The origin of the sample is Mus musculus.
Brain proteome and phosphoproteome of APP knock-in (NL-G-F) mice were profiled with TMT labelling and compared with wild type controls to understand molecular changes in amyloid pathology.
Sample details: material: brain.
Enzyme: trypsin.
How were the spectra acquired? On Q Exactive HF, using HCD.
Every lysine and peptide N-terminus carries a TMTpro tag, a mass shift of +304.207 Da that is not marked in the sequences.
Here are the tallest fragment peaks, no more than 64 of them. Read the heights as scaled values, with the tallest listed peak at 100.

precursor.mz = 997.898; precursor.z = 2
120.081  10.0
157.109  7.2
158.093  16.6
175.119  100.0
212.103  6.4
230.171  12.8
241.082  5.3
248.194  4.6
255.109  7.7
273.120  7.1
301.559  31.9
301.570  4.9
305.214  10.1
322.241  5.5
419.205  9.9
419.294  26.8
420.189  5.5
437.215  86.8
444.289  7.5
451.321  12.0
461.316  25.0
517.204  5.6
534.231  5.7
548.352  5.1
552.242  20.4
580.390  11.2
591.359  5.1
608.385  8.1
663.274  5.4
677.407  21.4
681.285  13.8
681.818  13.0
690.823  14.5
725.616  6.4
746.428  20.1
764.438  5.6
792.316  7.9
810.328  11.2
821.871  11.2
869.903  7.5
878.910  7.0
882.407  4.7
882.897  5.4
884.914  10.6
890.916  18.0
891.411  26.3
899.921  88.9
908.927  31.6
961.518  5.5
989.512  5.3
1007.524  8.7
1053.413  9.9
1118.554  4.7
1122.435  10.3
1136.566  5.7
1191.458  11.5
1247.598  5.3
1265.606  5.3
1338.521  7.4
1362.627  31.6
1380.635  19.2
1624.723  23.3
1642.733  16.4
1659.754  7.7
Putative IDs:
#1 RFS[Phospho]S[Phospho]GGEEEDFDR	99%
Formula: C71[13C]7H118N20[15N]2O35P2 | Monoisotopic mass: 1993.7781 Da | Matched intensity: 42% | Bonds covered: 8 of 12 | Protein: Actin-binding LIM protein 3 (Ablim3, Q69ZX8) | Neutral mass: 1993.781 Da
Peak identities: immonium F at 120.08, y1-H2O at 157.11, y1-NH3 at 158.09, y1 at 175.12, y2-NH3 at 273.12, tag ion at 305.21, y3-H2O at 419.21, y3-NH3 at 420.19, y3 at 437.22, b1 at 461.32, y4-H2O at 534.23, y4 at 552.24, a2 at 580.39, b2-NH3 at 591.36, b2 at 608.39, y5-H2O at 663.27, b3-H3PO4 at 677.41, y5 at 681.29, y6-H2O at 792.32, y6 at 810.33, y9 at 1053.41, y10-H3PO4 at 1122.44